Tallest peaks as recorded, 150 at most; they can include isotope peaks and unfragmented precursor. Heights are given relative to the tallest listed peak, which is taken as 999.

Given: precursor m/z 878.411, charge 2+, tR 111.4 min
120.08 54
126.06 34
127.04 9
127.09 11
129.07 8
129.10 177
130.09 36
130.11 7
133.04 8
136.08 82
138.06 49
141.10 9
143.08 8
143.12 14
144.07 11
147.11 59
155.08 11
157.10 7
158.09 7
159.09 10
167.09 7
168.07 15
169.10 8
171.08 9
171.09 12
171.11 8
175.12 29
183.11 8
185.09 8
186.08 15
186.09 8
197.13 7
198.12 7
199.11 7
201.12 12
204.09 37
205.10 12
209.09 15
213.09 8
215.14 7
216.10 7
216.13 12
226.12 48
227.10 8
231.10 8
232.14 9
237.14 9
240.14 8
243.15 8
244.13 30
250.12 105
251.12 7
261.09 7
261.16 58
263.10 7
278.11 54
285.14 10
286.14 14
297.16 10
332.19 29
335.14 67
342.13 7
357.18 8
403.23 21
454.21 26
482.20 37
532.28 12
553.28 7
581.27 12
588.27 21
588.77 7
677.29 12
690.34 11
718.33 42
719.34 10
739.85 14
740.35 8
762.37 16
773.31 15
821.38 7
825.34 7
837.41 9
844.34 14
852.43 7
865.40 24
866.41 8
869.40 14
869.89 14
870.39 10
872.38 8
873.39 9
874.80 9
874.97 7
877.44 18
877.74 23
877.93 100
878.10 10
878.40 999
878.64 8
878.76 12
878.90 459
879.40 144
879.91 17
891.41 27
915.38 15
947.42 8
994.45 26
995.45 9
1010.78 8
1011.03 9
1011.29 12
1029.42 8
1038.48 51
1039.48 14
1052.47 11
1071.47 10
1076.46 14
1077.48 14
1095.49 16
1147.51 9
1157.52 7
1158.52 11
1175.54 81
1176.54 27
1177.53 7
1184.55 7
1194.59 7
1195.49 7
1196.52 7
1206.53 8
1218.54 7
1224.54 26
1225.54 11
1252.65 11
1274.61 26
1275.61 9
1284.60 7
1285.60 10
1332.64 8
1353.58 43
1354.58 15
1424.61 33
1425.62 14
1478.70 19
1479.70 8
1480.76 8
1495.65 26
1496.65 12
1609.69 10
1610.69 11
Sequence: [Carbamidomethyl]-GYGFVHFETEEAANK (prob. 0.65)
Neutral mass: 1754.807 Da
Fragment matches: 120.08 [imm. F], 129.10 [y1-H2O], 130.09 [y1-NH3], 130.11 [y1-H2O iso1], 136.08 [imm. Y], 143.08 [internal-AA], 147.11 [y1], 158.09 [internal-AN-CO], 186.09 [internal-AN], 205.10 [internal-GF], 213.09 [internal-ET-H2O], 231.10 [internal-ET], 237.14 [internal-VH], 243.15 [y2-H2O], 244.13 [y2-NH3], 250.12 [a2], 251.12 [a2 iso1], 261.16 [y2], 278.11 [b2], 285.14 [internal-HF], 332.19 [y3], 335.14 [b3], 403.23 [y4], 454.21 [a4], 482.20 [b4], 532.28 [y5], 553.28 [a5], 581.27 [b5], 588.27 [y10++], 588.77 [y10++ iso1], 677.29 [b11++], 690.34 [a6], 718.33 [b6], 719.34 [b6 iso1], 739.85 [y13++], 740.35 [y13++ iso1], 762.37 [y7], 821.38 [y14++], 837.41 [a7], 865.40 [b7], 866.41 [b7 iso1], 869.40 [precursor-H2O++], 869.89 [precursor-H2O++ iso1], 870.39 [precursor-H2O++ iso2], 873.39 [y8-H2O], 878.40 [precursor++], 878.90 [precursor++ iso1], 879.40 [precursor++ iso2], 879.91 [precursor++ iso3], 891.41 [y8], 994.45 [b8], 995.45 [b8 iso1], 1038.48 [y9], 1039.48 [y9 iso1], 1095.49 [b9], 1157.52 [y10-H2O], 1158.52 [y10-NH3], 1175.54 [y10], 1176.54 [y10 iso1], 1206.53 [b10-H2O], 1224.54 [b10], 1225.54 [b10 iso1], 1274.61 [y11], 1275.61 [y11 iso1], 1353.58 [b11], 1354.58 [b11 iso1], 1424.61 [b12], 1425.62 [b12 iso1], 1478.70 [y13], 1479.70 [y13 iso1], 1495.65 [b13], 1496.65 [b13 iso1], 1609.69 [b14], 1610.69 [b14 iso1]

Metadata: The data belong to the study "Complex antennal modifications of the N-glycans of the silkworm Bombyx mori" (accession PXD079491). Taxonomy: Bombyx mori. The study characterises the N-glycome and N-glycoproteome of the silkworm Bombyx mori larvae and pupae, including virus-susceptible and virus-resistant strains, and finds glucuronylated and phosphorylcholine-modified glycans. The deposited run is a HILIC-enriched tryptic glycopeptide sample used to identify which proteins carry these glycans. Sample conditions: extract: HILIC glycopeptide enrichment, trypsin in-solution digest. Proteins were proteolysed with trypsin. Run on Q Exactive HF, fragmented with HCD.